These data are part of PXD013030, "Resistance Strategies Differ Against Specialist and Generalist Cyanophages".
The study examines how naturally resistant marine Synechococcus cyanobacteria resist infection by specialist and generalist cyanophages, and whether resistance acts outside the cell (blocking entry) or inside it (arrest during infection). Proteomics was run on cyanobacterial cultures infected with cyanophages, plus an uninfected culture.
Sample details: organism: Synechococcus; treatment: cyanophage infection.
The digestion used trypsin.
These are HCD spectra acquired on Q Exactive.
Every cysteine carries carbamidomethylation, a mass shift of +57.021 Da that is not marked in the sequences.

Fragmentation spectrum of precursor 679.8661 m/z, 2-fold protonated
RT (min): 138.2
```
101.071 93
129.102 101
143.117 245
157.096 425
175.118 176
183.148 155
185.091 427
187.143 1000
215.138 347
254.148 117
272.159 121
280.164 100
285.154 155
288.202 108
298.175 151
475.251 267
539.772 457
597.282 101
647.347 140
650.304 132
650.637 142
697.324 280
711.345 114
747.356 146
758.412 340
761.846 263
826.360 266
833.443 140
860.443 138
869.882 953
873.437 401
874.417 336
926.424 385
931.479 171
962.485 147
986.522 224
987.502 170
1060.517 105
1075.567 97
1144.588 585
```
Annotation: 175.118: y1 +R; 288.202: y2 +I; 758.412: y7; 873.437: y8 +D; 986.522: y9 +L; 1144.588: y11 +GT; 215.138: b2 +TI; 272.159: b3 +G; 254.148: b3-H2O; 187.143: a2; 285.154: internal ANV
Assignment: TIGTLDGANVEIR
Reliability: 99%
Theoretical neutral mass: 1357.7201 Da
Precursor mass error: -1.8 ppm
Matched intensity: 35%
Backbone bonds with an ion: 7 of 12
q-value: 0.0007
Peptide ends: one end was not made by the enzyme